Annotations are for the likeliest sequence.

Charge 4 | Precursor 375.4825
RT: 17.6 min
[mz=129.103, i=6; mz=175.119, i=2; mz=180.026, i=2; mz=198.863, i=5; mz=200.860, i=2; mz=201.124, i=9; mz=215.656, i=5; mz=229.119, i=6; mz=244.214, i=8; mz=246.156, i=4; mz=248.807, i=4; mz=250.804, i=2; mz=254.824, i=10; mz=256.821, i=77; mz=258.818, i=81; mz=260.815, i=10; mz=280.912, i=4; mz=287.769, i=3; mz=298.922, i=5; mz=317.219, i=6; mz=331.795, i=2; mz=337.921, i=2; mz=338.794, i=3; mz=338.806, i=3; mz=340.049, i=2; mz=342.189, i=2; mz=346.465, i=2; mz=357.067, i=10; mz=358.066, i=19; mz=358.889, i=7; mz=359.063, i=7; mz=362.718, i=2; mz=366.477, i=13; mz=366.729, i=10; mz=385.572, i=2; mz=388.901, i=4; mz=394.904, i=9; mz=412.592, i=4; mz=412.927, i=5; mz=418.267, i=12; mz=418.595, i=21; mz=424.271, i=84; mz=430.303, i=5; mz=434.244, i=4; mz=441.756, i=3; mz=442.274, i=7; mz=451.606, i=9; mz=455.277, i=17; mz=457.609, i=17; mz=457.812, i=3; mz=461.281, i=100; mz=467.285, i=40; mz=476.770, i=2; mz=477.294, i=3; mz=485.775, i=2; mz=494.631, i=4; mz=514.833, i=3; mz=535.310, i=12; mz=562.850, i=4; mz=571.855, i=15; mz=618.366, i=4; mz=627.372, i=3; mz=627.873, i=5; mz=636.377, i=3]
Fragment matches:
m/z 317.219: y3+
m/z 430.303: y4+
m/z 215.656: y4++
m/z 457.812: y8++
m/z 514.833: y9++
m/z 571.855: y10++
m/z 424.271: y11+++
m/z 467.285: y12+++
m/z 229.119: b2+
m/z 535.310: b9++
m/z 394.904: b10+++
m/z 451.606: b12+++
m/z 129.103: y1-H2O+
m/z 562.850: y10-H2O++
m/z 201.124: a2+
Candidate: VEKNNSRIKLGLK
Estimated confidence: toss-up
Competing matches: VEKNNSRIKLGIK (toss-up)
Mass alone cannot separate the I and L versions.

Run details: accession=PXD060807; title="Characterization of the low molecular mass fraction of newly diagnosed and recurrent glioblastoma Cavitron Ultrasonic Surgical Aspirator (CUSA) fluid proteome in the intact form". The biological source of the sample is Homo sapiens. Conditions of this sample: material: CUSA fluid from 5-ALA negative periphery; clinical group: recurrent glioblastoma; extract: <10 kDa filtrate, intact peptides (FASP); pooling: pooled across patients. Data were acquired on peptides that had not been treated with a protease. Instrument: LTQ Orbitrap Elite.